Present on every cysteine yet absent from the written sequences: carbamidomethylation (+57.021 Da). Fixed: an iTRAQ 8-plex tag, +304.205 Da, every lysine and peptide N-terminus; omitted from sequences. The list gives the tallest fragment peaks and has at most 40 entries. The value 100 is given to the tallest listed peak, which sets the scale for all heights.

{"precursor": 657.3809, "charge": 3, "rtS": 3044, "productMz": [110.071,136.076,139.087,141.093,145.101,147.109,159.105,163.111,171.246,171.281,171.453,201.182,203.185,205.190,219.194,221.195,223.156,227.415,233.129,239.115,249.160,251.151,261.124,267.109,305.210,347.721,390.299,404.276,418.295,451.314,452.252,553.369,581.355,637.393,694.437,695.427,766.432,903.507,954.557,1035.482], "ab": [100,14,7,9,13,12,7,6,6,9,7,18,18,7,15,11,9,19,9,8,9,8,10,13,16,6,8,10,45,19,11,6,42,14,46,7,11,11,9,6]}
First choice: IYLPYLHEWK - 0.99
Modifications: only the fixed ones | Molecular formula: C83[13C]14H144N20[15N]2O21 | Calculated monoisotopic mass: 1969.1287 Da | Mass error: -4.0 ppm | Cleavages seen: 8 of 9 | Measured neutral mass: 1969.121 Da | Stretches of unproven order: P4-Y5
Labelled peaks:
110.071 → Imm-H
136.076 → Imm-Y
223.156 → int. LH-CO
251.151 → int. LH
267.109 → int. HE
305.210 → intact tag
390.299 → a1
418.295 → b1
451.314 → y1
452.252 → y4++
553.369 → a2
581.355 → b2
637.393 → y2
694.437 → b3
766.432 → y3
903.507 → y4
954.557 → b5

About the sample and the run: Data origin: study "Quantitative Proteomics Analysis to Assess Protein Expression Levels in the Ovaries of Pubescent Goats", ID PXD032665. Sample origin: Capra hircus. Proteins were subjected to digestion with trypsin. These spectra were measured on Q Exactive HF.